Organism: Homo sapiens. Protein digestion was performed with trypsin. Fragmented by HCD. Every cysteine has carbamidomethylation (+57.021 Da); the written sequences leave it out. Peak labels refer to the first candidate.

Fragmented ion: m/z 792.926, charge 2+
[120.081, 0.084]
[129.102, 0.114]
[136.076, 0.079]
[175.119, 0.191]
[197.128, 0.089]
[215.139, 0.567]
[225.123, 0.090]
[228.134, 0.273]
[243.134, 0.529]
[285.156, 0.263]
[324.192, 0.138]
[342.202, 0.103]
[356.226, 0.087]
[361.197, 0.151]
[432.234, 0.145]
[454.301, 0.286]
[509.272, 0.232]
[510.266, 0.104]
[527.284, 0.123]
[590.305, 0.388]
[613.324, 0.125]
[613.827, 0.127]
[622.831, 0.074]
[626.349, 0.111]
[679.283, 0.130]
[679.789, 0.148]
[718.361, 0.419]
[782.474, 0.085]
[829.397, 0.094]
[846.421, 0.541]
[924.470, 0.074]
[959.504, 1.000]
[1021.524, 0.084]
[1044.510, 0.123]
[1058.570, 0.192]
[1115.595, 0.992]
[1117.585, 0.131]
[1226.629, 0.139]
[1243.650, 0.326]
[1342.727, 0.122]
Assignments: y1 175.119; y2 361.197; y3 432.234; y5 590.305; y6 718.361; y7 846.421; y8 959.504; y9 1058.570; y10 1115.595; y11 1243.650; y12 1342.727; b2 243.134; b3 342.202; b5 527.284; b6 626.349; y7-NH3 829.397; y11-NH3 1226.629; y11-H2O++ 613.324; b2-H2O 225.123; b3-H2O 324.192; b5-H2O 509.272; a2 215.139; int(VQ) 228.134; int(VQG) 285.156; y11-H2O++ 13C 613.827
Sequences that fit:
1) EIVQGVLQQGTAWR - 99%
Molecular formula: C70H113N21O21
Theoretical neutral mass: 1583.8420 Da
Backbone bonds with an ion: 11 of 13
Taxon: Homo sapiens